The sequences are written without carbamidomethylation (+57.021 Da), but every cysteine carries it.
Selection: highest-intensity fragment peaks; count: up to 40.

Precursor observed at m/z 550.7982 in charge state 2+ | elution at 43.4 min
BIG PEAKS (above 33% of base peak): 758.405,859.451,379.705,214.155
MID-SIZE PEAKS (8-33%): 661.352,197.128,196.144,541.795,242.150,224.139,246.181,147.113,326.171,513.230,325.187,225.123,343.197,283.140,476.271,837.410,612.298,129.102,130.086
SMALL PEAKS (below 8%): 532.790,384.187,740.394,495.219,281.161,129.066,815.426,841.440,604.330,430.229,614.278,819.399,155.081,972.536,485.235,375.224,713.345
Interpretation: QLTPGQTEVK, 0.99
Formula: C47H81N13O17 | Share of listed intensity explained: 85% | Observed mass: 1099.582 Da | Termini: one end was not made by the enzyme | Residues the ladder does not order: none
Assigned peaks: [(758.405, "y(7)"), (859.451, "y(8)"), (379.705, "y(7)++"), (214.155, "a(2)"), (661.352, "y(6)"), (541.795, "precursor-H2O++"), (242.150, "b(2)"), (224.139, "b(2)-H2O"), (246.181, "y(2)"), (147.113, "y(1)"), (326.171, "b(3)-NH3"), (513.230, "internal-PGQTE"), (325.187, "b(3)-H2O"), (225.123, "b(2)-NH3"), (343.197, "b(3)"), (283.140, "internal-PGQ"), (476.271, "y(4)"), (837.410, "b(8)-H2O"), (612.298, "internal-PGQTEV"), (129.102, "y(1)-H2O"), (130.086, "y(1)-NH3"), (384.187, "internal-TPGQ"), (740.394, "y(7)-H2O"), (841.440, "y(8)-H2O"), (604.330, "y(5)"), (430.229, "y(8)++"), (155.081, "internal-PG"), (972.536, "y(9)"), (375.224, "y(3)")]

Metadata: The proteins underwent trypsin digestion. MS/MS on Orbitrap Exploris 480, fragmentation by HCD.